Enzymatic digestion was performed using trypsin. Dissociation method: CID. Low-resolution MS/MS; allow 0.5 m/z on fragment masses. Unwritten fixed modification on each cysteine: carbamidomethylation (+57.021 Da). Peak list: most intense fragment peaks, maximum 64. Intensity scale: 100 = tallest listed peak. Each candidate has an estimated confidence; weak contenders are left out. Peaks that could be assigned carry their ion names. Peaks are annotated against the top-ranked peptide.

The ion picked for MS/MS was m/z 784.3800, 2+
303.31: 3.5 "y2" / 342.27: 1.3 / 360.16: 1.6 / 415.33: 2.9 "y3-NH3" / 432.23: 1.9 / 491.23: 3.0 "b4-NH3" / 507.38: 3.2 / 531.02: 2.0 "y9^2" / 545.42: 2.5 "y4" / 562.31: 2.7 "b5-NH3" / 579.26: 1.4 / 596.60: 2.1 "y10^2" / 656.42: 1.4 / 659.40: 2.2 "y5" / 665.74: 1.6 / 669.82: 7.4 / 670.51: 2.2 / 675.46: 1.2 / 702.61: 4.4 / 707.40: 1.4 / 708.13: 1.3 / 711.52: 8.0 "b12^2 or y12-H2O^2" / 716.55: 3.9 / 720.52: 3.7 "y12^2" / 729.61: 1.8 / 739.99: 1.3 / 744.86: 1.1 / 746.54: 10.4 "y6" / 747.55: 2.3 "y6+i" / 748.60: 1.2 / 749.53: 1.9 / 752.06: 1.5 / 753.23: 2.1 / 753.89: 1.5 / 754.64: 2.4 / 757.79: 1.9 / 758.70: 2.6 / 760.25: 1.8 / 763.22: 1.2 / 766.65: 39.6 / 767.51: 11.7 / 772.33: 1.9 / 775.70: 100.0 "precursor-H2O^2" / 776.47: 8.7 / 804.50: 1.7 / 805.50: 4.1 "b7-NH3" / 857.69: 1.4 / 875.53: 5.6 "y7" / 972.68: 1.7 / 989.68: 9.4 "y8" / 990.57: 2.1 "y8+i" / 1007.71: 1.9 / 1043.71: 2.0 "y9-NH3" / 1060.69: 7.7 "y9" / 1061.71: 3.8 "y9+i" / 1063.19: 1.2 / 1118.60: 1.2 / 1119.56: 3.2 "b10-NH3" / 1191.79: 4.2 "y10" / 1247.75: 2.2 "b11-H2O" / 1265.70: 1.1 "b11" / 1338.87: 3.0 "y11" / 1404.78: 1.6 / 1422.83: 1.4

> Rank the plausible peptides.
QTFMANESNIERK
Conf.: 0.99